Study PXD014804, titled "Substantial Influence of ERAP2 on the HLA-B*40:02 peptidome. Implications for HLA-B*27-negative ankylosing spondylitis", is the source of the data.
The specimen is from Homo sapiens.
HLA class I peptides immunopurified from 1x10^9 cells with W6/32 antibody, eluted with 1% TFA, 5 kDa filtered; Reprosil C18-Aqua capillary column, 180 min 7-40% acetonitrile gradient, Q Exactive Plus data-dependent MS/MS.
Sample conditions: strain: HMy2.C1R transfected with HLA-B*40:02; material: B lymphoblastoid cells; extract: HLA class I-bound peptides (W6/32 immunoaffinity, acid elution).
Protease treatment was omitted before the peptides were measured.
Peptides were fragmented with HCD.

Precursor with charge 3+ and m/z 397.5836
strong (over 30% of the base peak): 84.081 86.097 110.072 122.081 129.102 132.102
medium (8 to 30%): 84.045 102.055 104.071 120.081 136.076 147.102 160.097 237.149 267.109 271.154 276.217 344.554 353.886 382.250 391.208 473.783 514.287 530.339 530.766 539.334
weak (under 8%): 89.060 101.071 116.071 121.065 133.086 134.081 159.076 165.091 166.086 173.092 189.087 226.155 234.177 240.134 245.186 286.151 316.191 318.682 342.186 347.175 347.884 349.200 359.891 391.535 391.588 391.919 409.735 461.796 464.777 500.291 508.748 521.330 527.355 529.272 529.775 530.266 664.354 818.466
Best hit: HEARVPKKIL (0.65); or KKLSVMMKLL (0.05)
Measured neutral mass: 1189.729 Da
Matched peaks, taking the likeliest candidate:
  84.045 imm E-H2O
  84.081 imm K-NH3
  86.097 imm L/I
  102.055 imm E
  110.072 imm H
  132.102 y1
  245.186 y2
  267.109 b2
  409.735 b7++
  464.777 b8-H2O++
  473.783 b8++
  818.466 b7